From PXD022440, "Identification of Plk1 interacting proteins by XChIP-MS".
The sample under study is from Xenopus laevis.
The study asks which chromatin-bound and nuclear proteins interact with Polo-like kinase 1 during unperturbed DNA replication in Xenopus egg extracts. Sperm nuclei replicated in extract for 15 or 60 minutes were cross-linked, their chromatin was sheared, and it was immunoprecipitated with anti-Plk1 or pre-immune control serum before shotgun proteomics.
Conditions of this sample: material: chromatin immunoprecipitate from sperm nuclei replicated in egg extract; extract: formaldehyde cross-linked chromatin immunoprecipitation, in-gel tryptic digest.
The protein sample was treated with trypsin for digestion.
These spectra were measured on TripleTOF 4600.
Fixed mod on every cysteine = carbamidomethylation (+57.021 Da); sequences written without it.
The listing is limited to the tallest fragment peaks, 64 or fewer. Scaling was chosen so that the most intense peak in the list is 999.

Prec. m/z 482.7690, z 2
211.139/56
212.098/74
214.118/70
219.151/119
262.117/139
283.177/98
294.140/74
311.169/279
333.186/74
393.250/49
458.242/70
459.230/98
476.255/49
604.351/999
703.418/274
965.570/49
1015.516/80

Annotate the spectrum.
mz,ion
393.250,y3
604.351,y5
703.418,y6
262.117,b3
458.242,b5
214.118,int(NV)

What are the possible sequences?
GGFVPNVFK
P(correct): 0.99

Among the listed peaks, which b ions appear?
b3 and b5.

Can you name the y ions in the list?
y3, y5 and y6.

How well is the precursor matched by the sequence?
Calculated m/z: 482.7662; error: +5.8 ppm.

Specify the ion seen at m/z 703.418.
That's y6 at m/z 703.418, in other words the last 6 residues (VPNVFK), charge 1+.